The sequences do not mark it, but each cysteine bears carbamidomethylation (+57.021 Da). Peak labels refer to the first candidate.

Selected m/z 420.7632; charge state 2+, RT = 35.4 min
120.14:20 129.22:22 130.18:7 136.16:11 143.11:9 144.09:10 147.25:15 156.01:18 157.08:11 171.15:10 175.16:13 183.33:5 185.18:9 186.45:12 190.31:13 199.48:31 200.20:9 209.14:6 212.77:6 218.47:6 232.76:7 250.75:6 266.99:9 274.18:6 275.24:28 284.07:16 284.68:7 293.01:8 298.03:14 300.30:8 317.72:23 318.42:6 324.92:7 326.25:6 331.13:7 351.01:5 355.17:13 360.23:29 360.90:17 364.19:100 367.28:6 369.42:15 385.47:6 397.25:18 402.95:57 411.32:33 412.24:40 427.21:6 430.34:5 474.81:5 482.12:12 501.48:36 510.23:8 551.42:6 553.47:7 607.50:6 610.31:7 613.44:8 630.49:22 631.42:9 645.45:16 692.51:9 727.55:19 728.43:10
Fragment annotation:
364.19: y7++
412.24: p-H2O++
501.48: y5
411.32: b4
129.22: y1-H2O
630.49: y6
727.55: y7
147.25: y1
728.43: y7 13C
631.42: y6 13C
200.20: y2-H2O
613.44: y6-NH3
430.34: y4
183.33: a2
Sequence: LPEAVIAK
P(correct): 0.99
Chemical formula: C39H69N9O11 | Explained intensity: 36% | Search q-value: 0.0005 | Order not fixed by the main ion series: V5-A7

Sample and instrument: Sample organism: Methylorubrum extorquens PA1. Experimental condition: strain: PA1; material: bacterial cells; setting: in planta (Arabidopsis thaliana phyllosphere). The protease here was trypsin. Run on Orbitrap Fusion, fragmented with HCD. Fragment masses are of low resolution, good to about 0.5 m/z.